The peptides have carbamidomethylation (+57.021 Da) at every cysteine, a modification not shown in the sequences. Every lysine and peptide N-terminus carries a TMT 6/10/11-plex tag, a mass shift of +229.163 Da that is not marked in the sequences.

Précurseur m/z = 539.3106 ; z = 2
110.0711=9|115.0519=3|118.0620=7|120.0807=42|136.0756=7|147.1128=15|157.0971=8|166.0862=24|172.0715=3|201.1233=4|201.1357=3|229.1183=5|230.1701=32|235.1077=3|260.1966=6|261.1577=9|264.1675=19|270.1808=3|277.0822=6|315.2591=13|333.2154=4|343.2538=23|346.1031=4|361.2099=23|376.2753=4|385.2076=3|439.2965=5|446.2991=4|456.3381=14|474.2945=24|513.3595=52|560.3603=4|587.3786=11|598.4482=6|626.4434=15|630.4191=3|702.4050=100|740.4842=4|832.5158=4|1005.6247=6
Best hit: IIGINGDF, 0.99
Elemental formula: C47[13C]4H81N10[15N]O14; Theoretical neutral mass: 1076.6069 Da; Mass error: -0.2 ppm; Intensity explained: 42%; Bond coverage: 6 of 7; Protein match: T-complex protein 1 subunit alpha (TCP1, P17987); Location: 160-167; Neutral mass: 1076.607 Da; Cleavage: one end was not made by the enzyme; Residues the ladder does not order: G6-D7
Identified fragments:
* 120.08 = F immonium
* 166.09 = y1
* 230.17 = whole tag
* 315.26 = a1
* 343.25 = b1
* 456.34 = b2
* 513.36 = b3
* 598.45 = a4
* 626.44 = b4
* 740.48 = b5

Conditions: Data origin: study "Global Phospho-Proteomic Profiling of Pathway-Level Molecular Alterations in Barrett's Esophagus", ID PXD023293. Sample source (organism): Homo sapiens. Sample conditions: material: esophageal biopsy; multiplexed: Barrett's esophagus, paired adjacent normal and non-Barrett's control biopsies. Proteolytic enzyme: trypsin. Measured on Q Exactive HF-X. Fragments with a clear isotope pattern were recalculated as singly charged ions.